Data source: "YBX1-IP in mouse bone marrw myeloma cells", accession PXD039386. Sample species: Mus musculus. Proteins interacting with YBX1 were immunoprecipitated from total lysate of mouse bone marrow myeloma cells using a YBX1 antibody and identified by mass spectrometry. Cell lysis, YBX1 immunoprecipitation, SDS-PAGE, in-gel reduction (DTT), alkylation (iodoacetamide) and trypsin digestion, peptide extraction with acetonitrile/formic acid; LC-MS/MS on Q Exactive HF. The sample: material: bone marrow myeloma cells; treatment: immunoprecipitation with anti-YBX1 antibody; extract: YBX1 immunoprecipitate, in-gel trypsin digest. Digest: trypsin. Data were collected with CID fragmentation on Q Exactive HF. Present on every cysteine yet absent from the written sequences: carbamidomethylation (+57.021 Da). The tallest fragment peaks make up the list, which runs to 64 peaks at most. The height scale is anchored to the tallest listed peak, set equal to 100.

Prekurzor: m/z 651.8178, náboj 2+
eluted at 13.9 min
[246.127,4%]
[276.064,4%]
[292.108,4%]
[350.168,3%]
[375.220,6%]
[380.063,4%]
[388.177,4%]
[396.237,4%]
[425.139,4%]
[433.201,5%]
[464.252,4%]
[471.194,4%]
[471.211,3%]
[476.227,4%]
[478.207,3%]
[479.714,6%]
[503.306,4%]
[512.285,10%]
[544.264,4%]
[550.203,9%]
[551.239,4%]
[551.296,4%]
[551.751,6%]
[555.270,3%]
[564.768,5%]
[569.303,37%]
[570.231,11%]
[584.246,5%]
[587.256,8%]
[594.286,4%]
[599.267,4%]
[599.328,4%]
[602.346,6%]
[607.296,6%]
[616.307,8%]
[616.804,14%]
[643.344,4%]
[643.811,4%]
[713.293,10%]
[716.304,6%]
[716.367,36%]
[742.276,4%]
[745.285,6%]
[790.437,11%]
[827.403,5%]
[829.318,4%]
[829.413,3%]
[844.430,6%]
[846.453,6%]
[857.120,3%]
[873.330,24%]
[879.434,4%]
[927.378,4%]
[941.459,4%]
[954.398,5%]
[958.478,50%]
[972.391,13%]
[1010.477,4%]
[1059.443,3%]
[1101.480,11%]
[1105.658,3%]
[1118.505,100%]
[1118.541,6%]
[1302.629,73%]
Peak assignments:
375.220 y3 +EVK
512.285 y4 +H
569.303 y5 +G
716.367 y6 +F
844.430 y7 +Q
958.478 y8 +N
1118.505 y9 +C
616.307 y10^2+ +L
587.256 b5
551.296 y5-H2O
827.403 y7-NH3
941.459 y8-NH3
1101.480 y9-NH3
551.239 y9-NH3^2+
607.296 y10-H2O^2+
570.231 b5-NH3
1302.629 parent
550.203 int. CNQF
Top candidate: ALCNQFGHEVK - 0.99
Chemical formula: C56H87N17O17S; Theoretical neutral mass: 1301.6187 Da; Bond coverage: 8 of 10; Precursor neutral mass: 1301.621 Da